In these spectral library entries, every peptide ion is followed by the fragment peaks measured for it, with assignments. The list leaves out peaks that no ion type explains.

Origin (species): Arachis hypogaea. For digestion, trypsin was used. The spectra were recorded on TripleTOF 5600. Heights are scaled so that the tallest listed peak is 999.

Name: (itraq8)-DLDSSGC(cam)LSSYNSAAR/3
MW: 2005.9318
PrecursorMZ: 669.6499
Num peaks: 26
133.043 176 immonium C(cam)
136.074 245 immonium Y
158.092 85 y1-NH3
175.120 225 y1
229.130 104 y2-NH3
317.196 64 y3
404.227 151 y4
420.237 790 b1
501.232 76 y5-NH3
518.274 171 y5
533.329 171 b2
648.352 543 b3
681.337 233 y6
717.381 134 b4-H2O
735.390 152 b4
751.333 57 y7-NH3
768.356 380 y7
804.417 105 b5-H2O
822.400 94 b5
855.397 999 y8
861.422 57 b6-H2O
879.442 221 b6
950.464 64 y9-H2O
968.480 67 y9
1011.480 92 a7
1039.486 199 b7
Match confidence: high, 99%

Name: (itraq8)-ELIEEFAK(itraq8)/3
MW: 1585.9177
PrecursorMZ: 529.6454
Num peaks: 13
102.054 76 immonium E
305.210 228 tag ion
406.258 88 a1
434.255 956 b1
451.316 999 y1
519.339 136 a2
522.354 243 y2
547.341 682 b2
632.432 76 a3
660.425 313 b3
669.425 98 y3
789.465 193 b4
918.502 153 b5
Match confidence: high, 99%

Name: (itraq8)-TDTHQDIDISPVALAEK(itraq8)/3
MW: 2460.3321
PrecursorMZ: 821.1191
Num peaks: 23
110.073 338 immonium H
305.214 614 tag ion
451.317 950 y1
521.277 494 b2
580.353 408 y2
615.805 916 b8 2+
622.340 271 b3
651.385 762 y3
715.851 219 b10 2+
759.392 391 b4
764.485 389 y4
835.513 422 y5
1002.483 999 b6
1031.648 395 y7
1118.685 426 y8
1213.584 269 b8-NH3
1230.608 386 b8
1343.676 474 b9
1412.687 227 b10-H2O
1430.734 354 b10
1527.754 262 b11
1626.832 342 b12
1697.883 370 b13
Match confidence: high, 99%

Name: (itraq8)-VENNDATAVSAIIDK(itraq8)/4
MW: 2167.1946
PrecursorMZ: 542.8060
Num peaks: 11
305.212 484 tag ion
388.248 182 y4-NH3 2+
404.281 463 b1
451.316 999 y1
533.318 237 b2
566.352 238 y2
638.368 171 y10-NH3 2+
647.358 123 b3
679.435 175 y3
859.411 93 b5-NH3
876.437 120 b5
Match confidence: high, 99%